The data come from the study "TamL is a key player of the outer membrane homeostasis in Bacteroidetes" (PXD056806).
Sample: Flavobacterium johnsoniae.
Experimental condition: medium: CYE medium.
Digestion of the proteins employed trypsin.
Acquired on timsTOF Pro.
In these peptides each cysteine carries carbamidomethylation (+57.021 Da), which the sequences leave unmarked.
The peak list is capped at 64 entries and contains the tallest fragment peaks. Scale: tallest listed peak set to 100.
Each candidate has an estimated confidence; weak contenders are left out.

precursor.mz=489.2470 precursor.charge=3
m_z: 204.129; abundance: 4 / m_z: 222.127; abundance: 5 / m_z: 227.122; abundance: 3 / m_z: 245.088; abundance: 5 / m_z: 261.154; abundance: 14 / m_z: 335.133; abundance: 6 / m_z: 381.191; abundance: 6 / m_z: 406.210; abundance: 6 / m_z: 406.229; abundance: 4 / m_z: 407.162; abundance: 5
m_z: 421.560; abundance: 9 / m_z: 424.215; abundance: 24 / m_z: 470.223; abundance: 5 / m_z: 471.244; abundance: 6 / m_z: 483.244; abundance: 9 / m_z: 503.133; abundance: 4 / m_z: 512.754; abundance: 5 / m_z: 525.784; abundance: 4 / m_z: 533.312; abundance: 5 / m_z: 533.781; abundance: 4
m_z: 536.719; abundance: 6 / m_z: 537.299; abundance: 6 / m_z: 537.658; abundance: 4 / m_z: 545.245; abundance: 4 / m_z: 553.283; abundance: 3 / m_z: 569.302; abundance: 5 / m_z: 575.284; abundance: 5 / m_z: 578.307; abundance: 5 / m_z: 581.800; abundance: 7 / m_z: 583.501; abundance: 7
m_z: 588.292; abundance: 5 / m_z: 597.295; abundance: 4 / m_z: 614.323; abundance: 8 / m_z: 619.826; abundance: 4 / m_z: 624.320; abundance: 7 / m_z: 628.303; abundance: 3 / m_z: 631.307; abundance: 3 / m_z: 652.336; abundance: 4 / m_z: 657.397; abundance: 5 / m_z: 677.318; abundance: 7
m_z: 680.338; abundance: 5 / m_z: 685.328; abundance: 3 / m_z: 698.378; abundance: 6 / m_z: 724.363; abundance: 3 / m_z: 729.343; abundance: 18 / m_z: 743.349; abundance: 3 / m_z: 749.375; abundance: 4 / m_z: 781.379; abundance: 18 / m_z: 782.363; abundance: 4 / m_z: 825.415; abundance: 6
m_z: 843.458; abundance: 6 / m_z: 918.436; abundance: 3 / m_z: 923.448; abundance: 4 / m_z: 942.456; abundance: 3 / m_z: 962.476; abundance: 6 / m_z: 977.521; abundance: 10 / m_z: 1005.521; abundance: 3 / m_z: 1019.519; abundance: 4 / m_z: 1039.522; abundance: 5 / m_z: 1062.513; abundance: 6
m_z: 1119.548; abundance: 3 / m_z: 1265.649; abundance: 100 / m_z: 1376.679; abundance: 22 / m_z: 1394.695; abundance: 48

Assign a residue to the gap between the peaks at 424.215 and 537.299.
Spacing 113.084 -> leucine or isoleucine (L/I), residue mass 113.084.

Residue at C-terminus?
Residue: lysine (K).

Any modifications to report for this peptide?
The answer is no.

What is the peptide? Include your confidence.
AETNLREDIYGGK
ID confidence: 99%

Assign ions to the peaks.
mz,ion
261.15,y3
406.21,y4-H2O
424.22,y4
483.24,p-H2O+++
512.75,b9-H2O++
525.78,y9++
537.30,y5
624.32,y11-H2O++
652.34,y6
781.38,y7
1265.65,y11
1376.68,y12-H2O
1394.70,y12

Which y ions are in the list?
y3, y4, y5, y6, y7, y9, y11 and y12.

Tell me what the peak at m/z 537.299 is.
m/z 537.299 is y5: the last 5 residues (IYGGK), charge 1+.